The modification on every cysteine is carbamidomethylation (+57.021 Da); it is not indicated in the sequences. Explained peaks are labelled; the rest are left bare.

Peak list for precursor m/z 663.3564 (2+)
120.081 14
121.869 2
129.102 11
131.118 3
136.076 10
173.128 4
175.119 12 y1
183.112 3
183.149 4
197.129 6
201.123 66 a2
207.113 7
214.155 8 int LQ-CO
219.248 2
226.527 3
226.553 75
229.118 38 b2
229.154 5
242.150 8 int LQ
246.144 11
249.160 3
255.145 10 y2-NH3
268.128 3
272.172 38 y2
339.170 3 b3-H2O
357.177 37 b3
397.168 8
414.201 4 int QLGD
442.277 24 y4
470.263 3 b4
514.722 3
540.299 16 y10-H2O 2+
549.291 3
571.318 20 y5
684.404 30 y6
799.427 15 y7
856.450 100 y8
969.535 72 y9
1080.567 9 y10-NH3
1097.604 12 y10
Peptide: DLQLGDIEGIPR
Certainty: 0.99
Modified residues: none; Chemical formula: C57H96N16O20; Share of listed intensity explained: 74%; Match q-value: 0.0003; Source protein: Hydroxylamine reductase (hcp, A0ABX5QUP9); Position in protein: 319-330; Organism: Fervidobacterium changbaicum; Termini: one end was not made by the enzyme

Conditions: organism=Fervidobacterium changbaicum. Sample details: strain: CBS-1; genome: CP026721. Protease used: trypsin. Which instrument? Orbitrap Exploris 480.